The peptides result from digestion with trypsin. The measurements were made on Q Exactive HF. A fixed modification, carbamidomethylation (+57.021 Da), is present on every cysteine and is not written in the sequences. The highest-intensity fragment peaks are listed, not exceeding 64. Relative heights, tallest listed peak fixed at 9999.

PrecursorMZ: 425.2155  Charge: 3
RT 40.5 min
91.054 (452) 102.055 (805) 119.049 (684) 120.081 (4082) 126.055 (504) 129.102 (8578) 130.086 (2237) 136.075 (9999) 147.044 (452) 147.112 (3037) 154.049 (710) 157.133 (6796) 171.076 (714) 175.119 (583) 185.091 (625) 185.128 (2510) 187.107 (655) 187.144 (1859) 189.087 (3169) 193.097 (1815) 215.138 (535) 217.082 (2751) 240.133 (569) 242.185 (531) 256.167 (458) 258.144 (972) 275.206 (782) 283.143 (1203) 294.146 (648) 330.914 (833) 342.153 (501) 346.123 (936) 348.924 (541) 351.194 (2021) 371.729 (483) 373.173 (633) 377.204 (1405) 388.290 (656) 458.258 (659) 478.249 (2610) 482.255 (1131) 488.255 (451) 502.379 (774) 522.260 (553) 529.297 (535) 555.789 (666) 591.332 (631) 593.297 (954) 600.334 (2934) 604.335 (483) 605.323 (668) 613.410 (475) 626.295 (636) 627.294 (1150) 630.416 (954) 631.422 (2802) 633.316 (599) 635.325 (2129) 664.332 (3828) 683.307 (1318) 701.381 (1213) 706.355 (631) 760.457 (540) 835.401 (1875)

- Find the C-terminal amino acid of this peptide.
  K = lysine.

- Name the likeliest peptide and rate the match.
  YFKEDITTEK
Match confidence: very high, 99%
Close rivals: nothing close

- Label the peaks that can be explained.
  102.06 (immonium E) | 120.08 (immonium F) | 129.10 (y1-H2O) | 130.09 (y1-NH3) | 136.08 (immonium Y) | 147.11 (y1) | 258.14 (y2-H2O) | 283.14 (a2) | 342.15 (b5++) | 373.17 (KED internal) | 377.20 (y3) | 478.25 (y4) | 482.26 (y8++) | 555.79 (y9++) | 591.33 (y5) | 683.31 (b5) | 706.36 (y6) | 835.40 (y7)
Probable second peptide in the scan: ALAADLM[Oxidation]K (2+, m/z 424.73): 185.13 (b2) | 256.17 (b3) | 294.15 (y2) | 522.26 (y4) | 593.30 (y5) | 664.33 (y6)